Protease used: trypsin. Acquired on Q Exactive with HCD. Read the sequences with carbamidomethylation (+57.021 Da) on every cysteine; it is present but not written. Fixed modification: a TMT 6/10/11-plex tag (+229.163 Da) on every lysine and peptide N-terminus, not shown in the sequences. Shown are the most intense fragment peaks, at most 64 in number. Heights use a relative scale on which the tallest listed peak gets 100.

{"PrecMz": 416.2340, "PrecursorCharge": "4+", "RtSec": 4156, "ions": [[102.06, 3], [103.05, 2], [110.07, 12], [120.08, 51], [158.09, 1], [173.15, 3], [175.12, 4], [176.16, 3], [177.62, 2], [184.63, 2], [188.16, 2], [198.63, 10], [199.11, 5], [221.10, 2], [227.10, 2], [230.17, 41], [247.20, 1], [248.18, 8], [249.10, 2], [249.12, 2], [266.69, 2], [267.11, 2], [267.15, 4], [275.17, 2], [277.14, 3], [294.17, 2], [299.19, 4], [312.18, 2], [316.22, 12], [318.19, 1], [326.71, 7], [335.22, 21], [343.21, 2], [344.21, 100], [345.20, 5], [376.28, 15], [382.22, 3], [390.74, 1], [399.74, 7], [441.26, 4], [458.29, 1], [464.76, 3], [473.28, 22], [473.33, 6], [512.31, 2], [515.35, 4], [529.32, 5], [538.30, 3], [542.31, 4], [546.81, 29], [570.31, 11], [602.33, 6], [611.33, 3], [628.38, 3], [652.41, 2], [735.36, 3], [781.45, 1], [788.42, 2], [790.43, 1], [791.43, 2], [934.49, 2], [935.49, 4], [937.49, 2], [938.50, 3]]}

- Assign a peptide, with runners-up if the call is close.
  NPEFFEHRK
Chance of being right: 0.99

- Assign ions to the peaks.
    102.06 immonium E
  110.07 immonium H
  120.08 immonium F
  199.11 PE-CO internal
  227.10 PE internal
  230.17 tag ion
  249.10 EH-H2O internal
  266.69 y2++
  267.11 EH internal
  294.17 HR internal
  316.22 a1
  326.71 y3-NH3++
  335.22 y3++
  344.21 b1
  376.28 y1
  390.74 y4-H2O++
  399.74 y4++
  441.26 b2
  464.76 y5-NH3++
  473.28 y5++
  515.35 y2-NH3
  538.30 y6-NH3++
  542.31 a3
  546.81 y6++
  570.31 b3
  602.33 y7-H2O++
  611.33 y7++
  652.41 y3-NH3
  781.45 y4-NH3

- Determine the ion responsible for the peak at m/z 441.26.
  That peak, m/z 441.26, is b2: the first 2 residues (NP), charge 1+.

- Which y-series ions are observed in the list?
  y1, y2, y3, y4, y5, y6 and y7.